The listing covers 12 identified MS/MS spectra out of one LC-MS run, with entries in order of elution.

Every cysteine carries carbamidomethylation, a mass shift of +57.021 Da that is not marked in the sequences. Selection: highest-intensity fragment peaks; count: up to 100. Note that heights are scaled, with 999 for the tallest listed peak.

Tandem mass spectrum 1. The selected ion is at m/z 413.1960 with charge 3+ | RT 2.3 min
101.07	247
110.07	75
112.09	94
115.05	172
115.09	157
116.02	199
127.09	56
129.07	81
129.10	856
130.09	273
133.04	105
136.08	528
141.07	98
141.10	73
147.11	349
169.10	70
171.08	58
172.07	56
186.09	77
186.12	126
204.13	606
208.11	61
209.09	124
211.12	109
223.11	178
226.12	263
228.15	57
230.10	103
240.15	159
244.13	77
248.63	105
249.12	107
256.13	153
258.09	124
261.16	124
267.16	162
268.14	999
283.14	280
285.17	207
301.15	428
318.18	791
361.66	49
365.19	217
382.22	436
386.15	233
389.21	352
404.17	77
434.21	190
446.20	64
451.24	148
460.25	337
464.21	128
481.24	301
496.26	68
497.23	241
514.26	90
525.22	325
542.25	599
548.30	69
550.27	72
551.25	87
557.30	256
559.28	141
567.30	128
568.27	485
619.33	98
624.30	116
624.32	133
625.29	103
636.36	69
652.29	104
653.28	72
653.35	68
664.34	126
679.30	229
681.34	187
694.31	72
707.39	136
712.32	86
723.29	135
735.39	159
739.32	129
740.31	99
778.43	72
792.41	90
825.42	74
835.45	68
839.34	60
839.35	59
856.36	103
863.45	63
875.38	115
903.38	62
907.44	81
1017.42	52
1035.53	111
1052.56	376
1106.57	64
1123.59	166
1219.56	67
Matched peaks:
147.11 → y1 +K
204.13 → y2 +G
318.18 → y3 +N
481.24 → y4 +Y
568.27 → y5 +S
856.36 → y7 +CQ
285.17 → b2 +QR
382.22 → b3 +P
542.25 → b4 +C
129.10 → y1-H2O
130.09 → y1-NH3
186.12 → y2-H2O
301.15 → y3-NH3
464.21 → y4-NH3
551.25 → y5-NH3
679.30 → y6-NH3
839.34 → y7-NH3
267.16 → b2-H2O
268.14 → b2-NH3
365.19 → b3-NH3
525.22 → b4-NH3
652.29 → b5-H2O
653.28 → b5-NH3
739.32 → b6-H2O
740.31 → b6-NH3
903.38 → b7-NH3
1017.42 → b8-NH3
101.07 → a1
514.26 → a4
172.07 → int(NG)
230.10 → int(PC-CO)
258.09 → int(PC)
112.09 → imm R-NH3
133.04 → imm C(cam)
136.08 → imm Y
Match: QRPCQSYNGK (0.99)
Monoisotopic mass: 1236.5670 Da

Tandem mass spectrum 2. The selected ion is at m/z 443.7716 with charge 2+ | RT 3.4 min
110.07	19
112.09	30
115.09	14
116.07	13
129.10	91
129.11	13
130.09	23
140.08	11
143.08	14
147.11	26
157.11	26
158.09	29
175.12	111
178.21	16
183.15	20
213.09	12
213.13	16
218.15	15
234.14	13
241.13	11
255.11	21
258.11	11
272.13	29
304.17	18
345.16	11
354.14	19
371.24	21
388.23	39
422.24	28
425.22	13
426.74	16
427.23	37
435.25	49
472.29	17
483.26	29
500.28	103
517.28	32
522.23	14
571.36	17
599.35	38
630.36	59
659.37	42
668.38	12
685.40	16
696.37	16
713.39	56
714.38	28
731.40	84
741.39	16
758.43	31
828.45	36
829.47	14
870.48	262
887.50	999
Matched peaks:
147.11 → y1 +K
218.15 → y2 +A
659.37 → y6
758.43 → y7 +V
129.10 → y1-H2O
130.09 → y1-NH3
Match: KVALQEAK (0.90)
Monoisotopic mass: 885.5284 Da
Apparently also in the isolation window: RTIEVNR [z=2] - y1 175.12, b3 371.24, y3 388.23, b4 500.28, y4 517.28, b5 599.35, y5 630.36, b6 713.39, y6 731.40

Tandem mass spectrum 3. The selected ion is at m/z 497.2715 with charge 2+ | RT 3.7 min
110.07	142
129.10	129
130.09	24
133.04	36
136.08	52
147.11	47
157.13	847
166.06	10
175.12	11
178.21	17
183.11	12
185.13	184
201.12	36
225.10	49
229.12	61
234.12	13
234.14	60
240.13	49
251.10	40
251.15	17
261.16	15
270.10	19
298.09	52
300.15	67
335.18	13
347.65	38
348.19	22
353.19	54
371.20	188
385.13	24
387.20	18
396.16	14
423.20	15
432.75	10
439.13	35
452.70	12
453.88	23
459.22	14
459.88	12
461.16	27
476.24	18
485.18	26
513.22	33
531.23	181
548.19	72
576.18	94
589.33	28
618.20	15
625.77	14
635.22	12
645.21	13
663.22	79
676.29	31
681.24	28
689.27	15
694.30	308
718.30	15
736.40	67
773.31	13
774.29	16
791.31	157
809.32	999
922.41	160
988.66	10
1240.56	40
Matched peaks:
147.11 → y1 +K
261.16 → y2 +N
348.19 → y3 +S
476.24 → y4 +Q
589.33 → y5 +I
736.40 → y6 +F
432.75 → y7^2 +K
129.10 → y1-H2O
130.09 → y1-NH3
459.22 → y4-NH3
240.13 → b2-H2O
387.20 → b3-H2O
Match: EKFIQSNK (0.90)
Monoisotopic mass: 992.5291 Da

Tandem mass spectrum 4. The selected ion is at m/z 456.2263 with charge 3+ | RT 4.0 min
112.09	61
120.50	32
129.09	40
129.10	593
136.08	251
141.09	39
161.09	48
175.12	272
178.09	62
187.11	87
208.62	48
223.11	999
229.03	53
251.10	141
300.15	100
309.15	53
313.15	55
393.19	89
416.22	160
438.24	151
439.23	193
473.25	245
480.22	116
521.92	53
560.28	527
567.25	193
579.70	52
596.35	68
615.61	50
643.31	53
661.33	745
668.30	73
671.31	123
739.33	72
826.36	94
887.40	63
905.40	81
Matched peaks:
175.12 → y1 +R
393.19 → y3 +SM
480.22 → y4 +S
567.25 → y5 +S
668.30 → y6 +T
739.33 → y7 +A
826.36 → y8 +S
905.40 → y9-H2O
187.11 → a2
112.09 → imm R-NH3
Match: VDTKPSATSSSMR (0.99)
Monoisotopic mass: 1365.6558 Da

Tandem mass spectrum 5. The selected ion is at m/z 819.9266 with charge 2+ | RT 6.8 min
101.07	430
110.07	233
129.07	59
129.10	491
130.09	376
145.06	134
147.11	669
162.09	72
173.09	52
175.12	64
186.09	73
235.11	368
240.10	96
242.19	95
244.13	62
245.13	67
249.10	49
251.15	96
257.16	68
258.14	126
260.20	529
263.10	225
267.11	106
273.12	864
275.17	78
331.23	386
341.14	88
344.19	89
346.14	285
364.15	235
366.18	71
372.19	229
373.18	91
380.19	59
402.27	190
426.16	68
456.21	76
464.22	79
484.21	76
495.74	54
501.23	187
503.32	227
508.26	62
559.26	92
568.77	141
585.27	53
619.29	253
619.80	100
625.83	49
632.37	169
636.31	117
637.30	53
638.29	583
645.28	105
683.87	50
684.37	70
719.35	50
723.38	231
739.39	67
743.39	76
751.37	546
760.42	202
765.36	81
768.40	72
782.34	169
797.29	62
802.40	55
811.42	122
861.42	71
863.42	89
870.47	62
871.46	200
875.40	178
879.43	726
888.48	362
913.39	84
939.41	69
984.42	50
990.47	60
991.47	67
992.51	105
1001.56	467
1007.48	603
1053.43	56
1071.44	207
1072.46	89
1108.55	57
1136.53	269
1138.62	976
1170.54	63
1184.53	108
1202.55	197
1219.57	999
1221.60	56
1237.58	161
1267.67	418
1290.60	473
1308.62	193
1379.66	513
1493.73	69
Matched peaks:
147.11 → y1 +K
260.20 → y2 +L
331.23 → y3 +A
402.27 → y4 +A
503.32 → y5 +T
632.37 → y6 +E
760.42 → y7 +Q
888.48 → y8 +Q
1001.56 → y9 +L
1138.62 → y10 +H
1267.67 → y11 +E
683.87 → y12^2 +V
145.06 → b2 +SG
273.12 → b3 +Q
372.19 → b4 +V
501.23 → b5 +E
638.29 → b6 +H
751.37 → b7 +L
879.43 → b8 +Q
1007.48 → b9 +Q
1136.53 → b10 +E
568.77 → b10^2
1237.58 → b11 +T
619.29 → b11^2
1308.62 → b12 +A
1379.66 → b13 +A
129.10 → y1-H2O
130.09 → y1-NH3
242.19 → y2-H2O
743.39 → y7-NH3
870.47 → y8-H2O
871.46 → y8-NH3
625.83 → y11-NH3^2
739.39 → y13-NH3^2
484.21 → b5-NH3
861.42 → b8-H2O
990.47 → b9-NH3
1219.57 → b11-H2O
1290.60 → b12-H2O
245.13 → a3
344.19 → a4
723.38 → a7
811.42 → p-NH3^2
173.09 → int(TA)
186.09 → int(GQ)
244.13 → int(TAA)
249.10 → int(EH-H2O)
251.15 → int(HL)
267.11 → int(EH)
366.18 → int(VEH)
380.19 → int(EHL)
101.07 → imm Q
110.07 → imm H
684.37 → y12^2 iso1
991.47 → b9-NH3 iso1
Match: SGQVEHLQQETAALK (0.99)
Monoisotopic mass: 1637.8373 Da

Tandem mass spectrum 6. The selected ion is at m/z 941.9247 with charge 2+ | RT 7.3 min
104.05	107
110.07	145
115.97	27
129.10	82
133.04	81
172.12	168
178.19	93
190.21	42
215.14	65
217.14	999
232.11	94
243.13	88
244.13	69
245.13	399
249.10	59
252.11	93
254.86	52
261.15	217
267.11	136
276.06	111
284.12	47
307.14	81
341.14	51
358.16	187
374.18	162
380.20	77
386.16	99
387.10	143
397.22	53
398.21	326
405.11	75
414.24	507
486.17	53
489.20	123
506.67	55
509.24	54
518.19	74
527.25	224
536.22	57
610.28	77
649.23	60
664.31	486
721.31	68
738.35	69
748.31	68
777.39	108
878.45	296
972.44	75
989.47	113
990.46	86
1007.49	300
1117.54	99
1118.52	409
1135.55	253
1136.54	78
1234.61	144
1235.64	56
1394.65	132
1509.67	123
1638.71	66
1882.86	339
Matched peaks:
261.15 → y2 +NK
398.21 → y3 +H
527.25 → y4 +E
664.31 → y5 +H
777.39 → y6 +I
878.45 → y7 +T
1007.49 → y8 +E
1135.55 → y9 +Q
1234.61 → y10 +V
1394.65 → y11 +C
1509.67 → y12 +D
1638.71 → y13 +E
245.13 → b2 +ML
374.18 → b3 +E
489.20 → b4 +D
649.23 → b5 +C
748.31 → b6 +V
129.10 → y1-H2O
244.13 → y2-NH3
380.20 → y3-H2O
509.24 → y4-H2O
989.47 → y8-H2O
990.46 → y8-NH3
1117.54 → y9-H2O
1118.52 → y9-NH3
217.14 → a2
215.14 → int(TI)
243.13 → int(LE)
249.10 → int(HE-H2O)
252.11 → int(HN)
267.11 → int(HE)
276.06 → int(DC)
358.16 → int(LED)
387.10 → int(EDC-H2O)
405.11 → int(EDC)
518.19 → int(LEDC)
104.05 → imm M
110.07 → imm H
133.04 → imm C(cam)
Match: MLEDCVQETIHEHNK (0.99)
Monoisotopic mass: 1881.8349 Da

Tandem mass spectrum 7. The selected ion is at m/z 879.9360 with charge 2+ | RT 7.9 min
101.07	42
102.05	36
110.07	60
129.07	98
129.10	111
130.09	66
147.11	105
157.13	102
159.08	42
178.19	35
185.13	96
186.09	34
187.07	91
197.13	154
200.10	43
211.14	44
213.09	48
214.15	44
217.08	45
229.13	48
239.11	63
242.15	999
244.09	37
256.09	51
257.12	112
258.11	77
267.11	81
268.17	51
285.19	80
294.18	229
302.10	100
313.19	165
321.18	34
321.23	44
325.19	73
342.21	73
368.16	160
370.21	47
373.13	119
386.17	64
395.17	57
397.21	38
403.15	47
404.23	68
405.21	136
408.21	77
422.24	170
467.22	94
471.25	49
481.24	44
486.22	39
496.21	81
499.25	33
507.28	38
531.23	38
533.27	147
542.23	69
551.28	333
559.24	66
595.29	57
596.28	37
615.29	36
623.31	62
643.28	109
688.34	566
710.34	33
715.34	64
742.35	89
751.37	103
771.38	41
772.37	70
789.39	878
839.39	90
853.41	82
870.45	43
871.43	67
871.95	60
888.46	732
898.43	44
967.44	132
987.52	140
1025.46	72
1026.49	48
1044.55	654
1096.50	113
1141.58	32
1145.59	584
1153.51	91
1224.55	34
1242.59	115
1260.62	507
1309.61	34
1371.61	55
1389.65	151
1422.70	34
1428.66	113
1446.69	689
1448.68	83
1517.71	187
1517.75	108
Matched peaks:
147.11 → y1 +K
294.18 → y2 +F
422.24 → y3 +Q
551.28 → y4 +E
688.34 → y5 +H
789.39 → y6 +T
888.46 → y7 +V
987.52 → y8 +V
1044.55 → y9 +G
1145.59 → y10 +T
1260.62 → y11 +D
1389.65 → y12 +E
1446.69 → y13 +G
1517.71 → y14 +A
129.07 → b2 +GA
242.15 → b3 +L
313.19 → b4 +A
370.21 → b5 +G
499.25 → b6 +E
129.10 → y1-H2O
130.09 → y1-NH3
404.23 → y3-H2O
405.21 → y3-NH3
533.27 → y4-H2O
771.38 → y6-H2O
772.37 → y6-NH3
870.45 → y7-H2O
1428.66 → y13-H2O
481.24 → b6-H2O
853.41 → b10-H2O
1448.68 → b15-NH3
101.07 → a2
214.15 → a3
285.19 → a4
342.21 → a5
471.25 → a6
157.13 → int(AL-CO)
159.08 → int(TG)
185.13 → int(AL)
187.07 → int(GE)
217.08 → int(DT)
239.11 → int(TH)
258.11 → int(EQ)
267.11 → int(HE)
302.10 → int(GED)
368.16 → int(THE)
395.17 → int(HEQ)
403.15 → int(GEDT)
467.22 → int(VTHE)
496.21 → int(THEQ)
542.23 → int(HEQF)
102.05 → imm E
110.07 → imm H
Match: GALAGEDTGVVTHEQFK (0.99)
Monoisotopic mass: 1757.8584 Da

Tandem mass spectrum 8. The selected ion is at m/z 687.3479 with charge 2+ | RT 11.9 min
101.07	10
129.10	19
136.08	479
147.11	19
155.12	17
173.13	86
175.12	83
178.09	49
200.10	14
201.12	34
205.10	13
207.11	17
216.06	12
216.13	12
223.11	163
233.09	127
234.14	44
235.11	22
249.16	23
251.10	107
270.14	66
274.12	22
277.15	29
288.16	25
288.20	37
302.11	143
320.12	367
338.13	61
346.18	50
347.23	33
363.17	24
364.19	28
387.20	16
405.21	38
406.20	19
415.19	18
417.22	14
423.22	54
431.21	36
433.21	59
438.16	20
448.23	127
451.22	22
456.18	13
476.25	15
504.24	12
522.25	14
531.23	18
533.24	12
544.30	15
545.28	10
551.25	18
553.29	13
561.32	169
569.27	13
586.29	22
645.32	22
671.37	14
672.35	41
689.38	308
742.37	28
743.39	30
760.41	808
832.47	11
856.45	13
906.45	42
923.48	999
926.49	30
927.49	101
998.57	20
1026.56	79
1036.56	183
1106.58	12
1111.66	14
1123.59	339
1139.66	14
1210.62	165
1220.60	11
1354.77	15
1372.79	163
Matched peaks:
175.12 → y1 +R
288.20 → y2 +L
448.23 → y3 +C
561.32 → y4 +L
689.38 → y5 +Q
760.41 → y6 +A
923.48 → y7 +Y
1036.56 → y8 +L
1123.59 → y9 +S
1210.62 → y10 +S
251.10 → b2 +YS
338.13 → b3 +S
451.22 → b4 +L
431.21 → y3-NH3
544.30 → y4-NH3
672.35 → y5-NH3
743.39 → y6-NH3
906.45 → y7-NH3
553.29 → y9-H2O^2
233.09 → b2-H2O
320.12 → b3-H2O
433.21 → b4-H2O
223.11 → a2
423.22 → a4
173.13 → int(SL-CO)
200.10 → int(AQ)
201.12 → int(SL)
207.11 → int(YA-CO)
235.11 → int(YA)
249.16 → int(LY-CO)
270.14 → int(SSL-H2O)
274.12 → int(LC)
277.15 → int(LY)
288.16 → int(SSL)
346.18 → int(SLY-H2O)
363.17 → int(YAQ)
364.19 → int(SLY)
387.20 → int(LCL)
476.25 → int(LYAQ)
101.07 → imm Q
136.08 → imm Y
Match: YSSLYAQLCLR (0.99)
Monoisotopic mass: 1372.6809 Da

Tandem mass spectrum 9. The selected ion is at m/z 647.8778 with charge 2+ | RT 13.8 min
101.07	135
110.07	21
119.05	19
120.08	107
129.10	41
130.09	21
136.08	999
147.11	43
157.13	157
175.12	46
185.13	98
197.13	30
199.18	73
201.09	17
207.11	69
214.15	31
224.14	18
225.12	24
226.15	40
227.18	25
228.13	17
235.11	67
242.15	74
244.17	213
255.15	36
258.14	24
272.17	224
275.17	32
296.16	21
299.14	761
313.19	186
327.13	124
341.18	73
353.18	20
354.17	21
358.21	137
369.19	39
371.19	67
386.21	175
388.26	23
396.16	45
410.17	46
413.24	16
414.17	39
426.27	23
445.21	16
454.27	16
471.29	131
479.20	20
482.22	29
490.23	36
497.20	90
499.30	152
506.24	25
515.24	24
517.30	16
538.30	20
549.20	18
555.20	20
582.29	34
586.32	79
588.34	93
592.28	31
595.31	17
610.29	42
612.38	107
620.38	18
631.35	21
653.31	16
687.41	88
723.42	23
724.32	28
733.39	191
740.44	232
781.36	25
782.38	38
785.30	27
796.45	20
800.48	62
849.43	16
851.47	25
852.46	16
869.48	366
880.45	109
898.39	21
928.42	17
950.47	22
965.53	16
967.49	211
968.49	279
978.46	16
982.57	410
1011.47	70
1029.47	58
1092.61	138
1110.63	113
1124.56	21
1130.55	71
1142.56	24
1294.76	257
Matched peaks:
147.11 → y1 +K
869.48 → y8
982.57 → y9 +I
242.15 → b2 +QL
313.19 → b3 +A
426.27 → b4 +I
129.10 → y1-H2O
130.09 → y1-NH3
851.47 → y8-H2O
852.46 → y8-NH3
965.53 → y9-NH3
224.14 → b2-H2O
225.12 → b2-NH3
296.16 → b3-NH3
101.07 → a1
214.15 → a2
110.07 → imm H
Match: QLAITHQVLSGK (0.90)
Monoisotopic mass: 1293.7405 Da
Apparently also in the isolation window: LLCEHQFTIIVAELQK [z=3] - b2 227.18, y2 275.17, y3 388.26, y4 517.30, y5 588.34, b5 653.31, y6 687.41, b6 781.36, y7 800.48, b8 1029.47, b9 1142.56

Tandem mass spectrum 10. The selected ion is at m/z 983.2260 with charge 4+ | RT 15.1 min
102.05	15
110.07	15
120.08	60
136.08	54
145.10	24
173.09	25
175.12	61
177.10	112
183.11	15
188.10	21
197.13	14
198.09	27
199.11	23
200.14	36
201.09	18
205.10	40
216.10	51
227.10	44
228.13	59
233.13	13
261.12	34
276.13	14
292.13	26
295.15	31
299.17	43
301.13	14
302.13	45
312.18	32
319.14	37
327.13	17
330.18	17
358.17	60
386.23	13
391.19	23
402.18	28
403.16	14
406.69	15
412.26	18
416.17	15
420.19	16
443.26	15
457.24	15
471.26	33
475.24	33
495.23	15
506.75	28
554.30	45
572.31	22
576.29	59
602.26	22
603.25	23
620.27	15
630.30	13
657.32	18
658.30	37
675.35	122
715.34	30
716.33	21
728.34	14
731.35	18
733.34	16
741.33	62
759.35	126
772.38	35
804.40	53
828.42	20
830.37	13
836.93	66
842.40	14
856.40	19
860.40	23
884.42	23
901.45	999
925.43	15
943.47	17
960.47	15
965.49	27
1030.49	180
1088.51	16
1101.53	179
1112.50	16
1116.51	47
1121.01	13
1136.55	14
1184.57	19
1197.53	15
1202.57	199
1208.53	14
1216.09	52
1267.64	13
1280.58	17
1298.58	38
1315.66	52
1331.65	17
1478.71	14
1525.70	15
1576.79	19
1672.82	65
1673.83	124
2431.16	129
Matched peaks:
175.12 → y1 +R
312.18 → y2 +H
475.24 → y3 +Y
576.29 → y4 +T
675.35 → y5 +V
804.40 → y6 +E
901.45 → y7 +P
1030.49 → y8 +E
1101.53 → y9 +A
1202.57 → y10 +T
1315.66 → y11 +L
1478.71 → y12 +Y
1672.82 → y14 +PP
836.93 → y14^2
2431.16 → y20
1216.09 → y20^2
205.10 → b2 +GF
319.14 → b3 +N
420.19 → b4 +T
620.27 → b6 +EA
733.34 → b7 +L
960.47 → b9 +NI
295.15 → y2-NH3
884.42 → y7-NH3
506.75 → y8-H2O^2
1184.57 → y10-H2O
731.35 → y12-NH3^2
828.42 → y14-NH3^2
301.13 → b3-H2O
402.18 → b4-H2O
403.16 → b4-NH3
602.26 → b6-H2O
715.34 → b7-H2O
716.33 → b7-NH3
830.37 → b8-NH3
1121.01 → b19-NH3^2
177.10 → a2
145.10 → int(TA-CO)
173.09 → int(TA)
188.10 → int(NT-CO)
198.09 → int(NT-H2O)
199.11 → int(TP)
200.14 → int(LN-CO)
201.09 → int(EA)
216.10 → int(NT)
227.10 → int(EP)
228.13 → int(LN)
233.13 → int(PY-CO)
261.12 → int(PY)
276.13 → int(QF)
292.13 → int(YQ)
299.17 → int(ALN)
302.13 → int(TEA)
358.17 → int(PPY)
391.19 → int(NIY)
412.26 → int(ALNI)
416.17 → int(NTEA)
471.26 → int(PPYL)
495.23 → int(PPHY)
572.31 → int(PPYLT)
759.35 → int(PPHYYT)
102.05 → imm E
110.07 → imm H
120.08 → imm F
136.08 → imm Y
1673.83 → y14 iso1
Match: GFNTEALNIYQFTPPHYYTPPYLTAEPEVTYHR (0.99)
Monoisotopic mass: 3928.8737 Da

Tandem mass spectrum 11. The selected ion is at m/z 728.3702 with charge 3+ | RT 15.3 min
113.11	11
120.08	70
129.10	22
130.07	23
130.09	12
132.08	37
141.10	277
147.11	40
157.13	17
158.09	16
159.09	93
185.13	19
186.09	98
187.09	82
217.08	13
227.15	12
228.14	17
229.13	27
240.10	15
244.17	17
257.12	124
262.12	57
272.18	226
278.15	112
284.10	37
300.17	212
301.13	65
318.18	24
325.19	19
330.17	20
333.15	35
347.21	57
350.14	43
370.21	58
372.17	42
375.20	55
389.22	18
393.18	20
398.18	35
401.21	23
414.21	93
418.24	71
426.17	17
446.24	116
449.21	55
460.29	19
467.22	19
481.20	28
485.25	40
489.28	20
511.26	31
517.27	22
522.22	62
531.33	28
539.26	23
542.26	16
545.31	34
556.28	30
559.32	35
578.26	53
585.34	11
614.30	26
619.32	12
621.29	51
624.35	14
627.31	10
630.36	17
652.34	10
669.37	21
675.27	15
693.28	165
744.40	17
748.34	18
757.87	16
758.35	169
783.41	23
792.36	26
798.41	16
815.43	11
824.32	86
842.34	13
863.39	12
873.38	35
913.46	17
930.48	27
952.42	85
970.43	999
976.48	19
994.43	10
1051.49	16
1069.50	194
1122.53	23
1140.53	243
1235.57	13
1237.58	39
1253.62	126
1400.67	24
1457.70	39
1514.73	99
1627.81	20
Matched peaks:
147.11 → y1 +K
278.15 → y2 +M
393.18 → y3 +D
522.22 → y4 +E
621.29 → y5 +V
758.35 → y6 +H
873.38 → y7 +D
970.43 → y8 +P
1069.50 → y9 +V
1140.53 → y10 +A
1253.62 → y11 +L
627.31 → y11^2
1400.67 → y12 +F
1457.70 → y13 +G
1514.73 → y14 +G
757.87 → y14^2
1627.81 → y15 +L
300.17 → b2 +LW
414.21 → b3 +N
485.25 → b4 +A
556.28 → b5 +A
669.37 → b6 +L
783.41 → b8 +GG
930.48 → b9 +F
129.10 → y1-H2O
130.09 → y1-NH3
952.42 → y8-H2O
1051.49 → y9-H2O
1122.53 → y10-H2O
539.26 → b5-NH3
652.34 → b6-NH3
913.46 → b9-NH3
272.18 → a2
157.13 → int(AL-CO)
185.13 → int(AL)
186.09 → int(NA)
228.14 → int(LGG)
257.12 → int(NAA)
262.12 → int(GGF)
301.13 → int(WN)
318.18 → int(GFL)
350.14 → int(PDH)
370.21 → int(NAAL)
372.17 → int(WNA)
375.20 → int(LGGF)
389.22 → int(GFLA)
449.21 → int(VPDH)
481.20 → int(DHVE)
578.26 → int(PDHVE)
693.28 → int(PDHVED)
120.08 → imm F
159.09 → imm W
Match: LWNAALGGFLAVPDHVEDMK (0.99)
Monoisotopic mass: 2182.0881 Da

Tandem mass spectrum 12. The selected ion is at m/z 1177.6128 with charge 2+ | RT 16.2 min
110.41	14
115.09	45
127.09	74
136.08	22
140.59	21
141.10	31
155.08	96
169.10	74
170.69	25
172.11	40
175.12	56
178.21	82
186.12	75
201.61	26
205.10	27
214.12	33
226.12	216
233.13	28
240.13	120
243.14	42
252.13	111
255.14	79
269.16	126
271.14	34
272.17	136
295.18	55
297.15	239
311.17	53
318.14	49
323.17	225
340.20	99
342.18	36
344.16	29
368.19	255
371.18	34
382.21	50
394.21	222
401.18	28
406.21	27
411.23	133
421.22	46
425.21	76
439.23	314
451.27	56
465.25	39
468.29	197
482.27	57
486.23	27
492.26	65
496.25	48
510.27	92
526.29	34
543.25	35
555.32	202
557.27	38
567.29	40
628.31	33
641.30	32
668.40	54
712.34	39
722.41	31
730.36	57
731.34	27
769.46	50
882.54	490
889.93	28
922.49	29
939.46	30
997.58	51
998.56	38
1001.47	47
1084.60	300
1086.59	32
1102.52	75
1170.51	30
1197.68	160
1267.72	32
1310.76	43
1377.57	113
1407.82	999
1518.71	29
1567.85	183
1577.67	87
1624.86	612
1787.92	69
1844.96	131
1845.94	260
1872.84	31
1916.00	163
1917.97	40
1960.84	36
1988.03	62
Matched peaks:
175.12 → y1 +R
272.17 → y2 +P
468.29 → y4 +PV
555.32 → y5 +S
668.40 → y6 +L
769.46 → y7 +T
882.54 → y8 +L
997.58 → y9 +D
1084.60 → y10 +S
1197.68 → y11 +L
1310.76 → y12 +L
1407.82 → y13 +P
1567.85 → y14 +C
1624.86 → y15 +G
1787.92 → y16 +Y
1844.96 → y17 +G
1916.00 → y18 +A
155.08 → b2 +GP
226.12 → b3 +A
297.15 → b4 +A
368.19 → b5 +A
439.23 → b6 +A
510.27 → b7 +A
567.29 → b8 +G
730.36 → b9 +Y
255.14 → y2-NH3
451.27 → y4-NH3
421.22 → b6-H2O
492.26 → b7-H2O
712.34 → b9-H2O
127.09 → a2
269.16 → a4
340.20 → a5
411.23 → a6
482.27 → a7
141.10 → int(PA-CO)
169.10 → int(PA)
214.12 → int(AAA)
240.13 → int(PAA)
271.14 → int(AAAG)
311.17 → int(PAAA)
371.18 → int(CPL)
382.21 → int(PAAAA)
526.29 → int(PLLSD)
136.08 → imm Y
Match: GPAAAAAGYGCPLLSDLTLSPVPR (0.99)
Monoisotopic mass: 2353.2100 Da

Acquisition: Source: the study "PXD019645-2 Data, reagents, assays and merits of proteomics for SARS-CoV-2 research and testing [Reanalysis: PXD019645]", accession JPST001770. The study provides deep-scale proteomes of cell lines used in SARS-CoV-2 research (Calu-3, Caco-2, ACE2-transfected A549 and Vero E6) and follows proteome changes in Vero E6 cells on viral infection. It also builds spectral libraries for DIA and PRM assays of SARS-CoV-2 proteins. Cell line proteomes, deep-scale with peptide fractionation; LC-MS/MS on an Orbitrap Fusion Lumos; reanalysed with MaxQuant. Proteins were cut into peptides with trypsin. Instrument of acquisition: Orbitrap Fusion Lumos.